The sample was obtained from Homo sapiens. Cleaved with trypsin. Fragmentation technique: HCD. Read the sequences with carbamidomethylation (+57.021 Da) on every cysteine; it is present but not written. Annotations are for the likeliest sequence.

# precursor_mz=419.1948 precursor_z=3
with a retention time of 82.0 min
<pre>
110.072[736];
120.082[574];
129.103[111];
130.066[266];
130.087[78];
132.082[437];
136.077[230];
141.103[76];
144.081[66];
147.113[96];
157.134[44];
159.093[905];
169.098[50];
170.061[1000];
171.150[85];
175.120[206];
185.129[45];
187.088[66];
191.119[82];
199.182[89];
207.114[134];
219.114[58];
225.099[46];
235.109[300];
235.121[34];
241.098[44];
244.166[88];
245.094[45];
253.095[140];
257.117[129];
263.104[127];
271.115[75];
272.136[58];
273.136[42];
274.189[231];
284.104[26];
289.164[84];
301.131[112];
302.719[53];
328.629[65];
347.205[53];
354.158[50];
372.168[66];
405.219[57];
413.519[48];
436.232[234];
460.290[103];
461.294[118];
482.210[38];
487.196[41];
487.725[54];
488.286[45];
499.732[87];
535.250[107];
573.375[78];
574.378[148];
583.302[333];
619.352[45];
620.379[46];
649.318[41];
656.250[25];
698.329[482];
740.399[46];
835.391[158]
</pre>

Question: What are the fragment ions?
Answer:
y1	175.120
y2	289.164
y3	436.232
y4	583.302
y5	698.329
y6	835.391
y7 2+	499.732
y8 2+	535.250
y2-NH3	272.136
parent-NH3 3+	413.519
int AY-CO	207.114
int HD-CO	225.099
int AY	235.109
int HD	253.095
int DF	263.104
int YH-CO	273.136
int YH	301.131
int AYH	372.168
int AYHD	487.196
immonium H	110.072
immonium F	120.082
immonium Y	136.077
immonium W	159.093

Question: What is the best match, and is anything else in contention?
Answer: WAYHDFFNR [very high, 99%]

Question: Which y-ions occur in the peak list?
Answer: y1, y2, y3, y4, y5, y6, y7 and y8.

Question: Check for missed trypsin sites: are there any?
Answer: It has none.